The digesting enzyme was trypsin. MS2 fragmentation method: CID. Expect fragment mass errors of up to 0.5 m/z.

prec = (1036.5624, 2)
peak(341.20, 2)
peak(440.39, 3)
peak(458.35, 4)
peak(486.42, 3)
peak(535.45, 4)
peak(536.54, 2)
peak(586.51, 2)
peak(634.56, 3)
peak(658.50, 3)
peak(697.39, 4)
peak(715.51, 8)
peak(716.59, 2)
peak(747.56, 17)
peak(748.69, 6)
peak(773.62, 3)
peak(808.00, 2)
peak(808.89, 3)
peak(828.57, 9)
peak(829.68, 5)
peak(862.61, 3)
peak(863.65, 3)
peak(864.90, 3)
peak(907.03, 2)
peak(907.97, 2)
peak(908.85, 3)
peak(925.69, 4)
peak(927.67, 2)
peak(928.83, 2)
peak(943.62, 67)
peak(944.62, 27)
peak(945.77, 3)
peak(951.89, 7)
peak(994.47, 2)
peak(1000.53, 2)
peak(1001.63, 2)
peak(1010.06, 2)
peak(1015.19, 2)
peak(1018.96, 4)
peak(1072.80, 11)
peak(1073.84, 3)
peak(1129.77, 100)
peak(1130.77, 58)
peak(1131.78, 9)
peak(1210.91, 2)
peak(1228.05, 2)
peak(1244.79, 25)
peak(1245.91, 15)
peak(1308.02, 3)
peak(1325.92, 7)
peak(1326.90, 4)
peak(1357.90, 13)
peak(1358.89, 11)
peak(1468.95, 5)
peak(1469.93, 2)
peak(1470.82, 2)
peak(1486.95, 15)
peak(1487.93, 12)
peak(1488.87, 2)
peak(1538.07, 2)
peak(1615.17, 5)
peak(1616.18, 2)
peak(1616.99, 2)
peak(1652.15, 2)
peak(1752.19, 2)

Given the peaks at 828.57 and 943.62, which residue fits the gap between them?
The step is 115.05; aspartate (D) has residue mass 115.03 and matches it.

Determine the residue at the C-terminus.
It is arginine (R).

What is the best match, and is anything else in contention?
AVSSLKEIDGPIDIVNVFR
Probability: 0.99

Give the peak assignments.
535.45: y4; 634.56: y5 +V; 747.56: y6 +I; 862.61: y7 +D; 1072.80: y9 +PI; 1129.77: y10 +G; 1244.79: y11 +D; 1357.90: y12 +I; 1486.95: y13 +E; 808.00: y14 2+ +K; 951.89: y17 2+ +SSL; 458.35: b5; 586.51: b6 +K; 715.51: b7 +E; 828.57: b8 +I; 943.62: b9 +D; 1325.92: b13; 1538.07: b15 +IV; 1468.95: y13-H2O; 440.39: b5-H2O; 697.39: b7-H2O; 925.69: b9-H2O; 536.54: y4 isotope; 716.59: b7 isotope; 748.69: y6 isotope; 829.68: b8 isotope; 944.62: b9 isotope; 1073.84: y9 isotope; 1130.77: y10 isotope; 1245.91: y11 isotope; 1326.90: b13 isotope; 1358.89: y12 isotope; 1487.93: y13 isotope

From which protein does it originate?
Uncharacterized protein YneT (yneT, Q45065), residues 61 to 79.

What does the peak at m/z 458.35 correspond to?
The signal at m/z 458.35 is annotated b5: the first 5 residues (AVSSL), charge 1+.

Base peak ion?
The ion at m/z 1129.77 is y10, corresponding to the last 10 residues (GPIDIVNVFR), charge 1+.

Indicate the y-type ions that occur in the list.
y4, y5, y6, y7, y9, y10, y11, y12, y13, y14 and y17.